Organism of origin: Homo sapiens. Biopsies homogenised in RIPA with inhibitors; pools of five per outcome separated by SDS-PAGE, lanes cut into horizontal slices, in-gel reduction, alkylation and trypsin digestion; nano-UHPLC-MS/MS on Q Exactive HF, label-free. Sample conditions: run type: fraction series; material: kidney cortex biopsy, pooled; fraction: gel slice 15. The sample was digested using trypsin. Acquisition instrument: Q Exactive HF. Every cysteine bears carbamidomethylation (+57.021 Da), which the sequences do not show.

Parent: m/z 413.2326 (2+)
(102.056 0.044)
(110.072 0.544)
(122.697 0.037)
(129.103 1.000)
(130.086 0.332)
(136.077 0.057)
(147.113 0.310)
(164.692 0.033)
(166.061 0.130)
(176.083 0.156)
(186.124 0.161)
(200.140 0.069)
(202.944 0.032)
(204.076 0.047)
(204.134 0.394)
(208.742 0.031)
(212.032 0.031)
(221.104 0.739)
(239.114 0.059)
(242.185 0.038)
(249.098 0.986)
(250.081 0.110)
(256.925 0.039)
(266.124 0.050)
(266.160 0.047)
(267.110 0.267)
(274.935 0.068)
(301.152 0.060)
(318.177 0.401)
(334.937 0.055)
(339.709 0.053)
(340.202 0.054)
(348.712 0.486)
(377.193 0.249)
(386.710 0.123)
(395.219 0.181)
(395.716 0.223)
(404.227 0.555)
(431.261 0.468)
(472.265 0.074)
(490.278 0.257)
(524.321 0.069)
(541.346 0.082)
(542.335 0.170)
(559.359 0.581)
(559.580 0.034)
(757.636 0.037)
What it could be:
#1 EHKLNGK | almost certain
Calculated mass: 824.4505 Da | Share of listed intensity explained: 74% | Species: Homo sapiens | Order taken from the database: none
Assignments: 102.056 -> a1 | 110.072 -> imm. H | 129.103 -> y1-H2O | 130.086 -> y1-NH3 | 147.113 -> y1 | 186.124 -> y2-H2O | 204.134 -> y2 | 239.114 -> a2 | 242.185 -> int(KL) | 249.098 -> b2-H2O | 266.160 -> int(HK) | 267.110 -> b2 | 301.152 -> y3-NH3 | 318.177 -> y3 | 340.202 -> y6-NH3^2+ | 348.712 -> y6^2+ | 377.193 -> b3-H2O | 404.227 -> precursor-H2O^2+ | 431.261 -> y4 | 490.278 -> b4-H2O | 542.335 -> y5-NH3 | 559.359 -> y5